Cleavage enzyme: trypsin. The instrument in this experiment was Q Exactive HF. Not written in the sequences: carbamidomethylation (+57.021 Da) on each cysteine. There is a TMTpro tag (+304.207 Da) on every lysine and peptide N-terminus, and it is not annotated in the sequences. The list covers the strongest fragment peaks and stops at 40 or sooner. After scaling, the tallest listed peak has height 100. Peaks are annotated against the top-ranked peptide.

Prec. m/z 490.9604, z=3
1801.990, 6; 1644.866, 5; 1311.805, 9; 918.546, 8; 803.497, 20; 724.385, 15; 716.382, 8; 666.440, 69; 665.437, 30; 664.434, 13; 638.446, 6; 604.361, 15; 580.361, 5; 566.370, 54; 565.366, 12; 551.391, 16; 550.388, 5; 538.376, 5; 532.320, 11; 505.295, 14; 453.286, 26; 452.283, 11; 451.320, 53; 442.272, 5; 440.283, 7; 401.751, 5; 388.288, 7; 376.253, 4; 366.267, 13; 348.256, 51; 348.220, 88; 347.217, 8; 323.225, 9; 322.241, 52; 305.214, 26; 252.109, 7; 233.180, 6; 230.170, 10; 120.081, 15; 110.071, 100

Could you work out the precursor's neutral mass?
With 1.00728 as the proton mass, (m/z − 1.00728) × 3 = 1469.859 Da.

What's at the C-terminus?
Lysine, written K.

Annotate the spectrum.
451.320 y1 +K; 376.253 b1 +A; 505.295 b2 +E; 604.361 b3 +V; 348.256 a1; 305.214 whole tag

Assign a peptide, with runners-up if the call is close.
{"AEVLDSTK": 0.95}

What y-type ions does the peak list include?
y1.

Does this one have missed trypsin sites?
No.

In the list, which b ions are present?
b1, b2 and b3.

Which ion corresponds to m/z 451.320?
Identity of m/z 451.320: y1 - the last residue (K), charge 1+.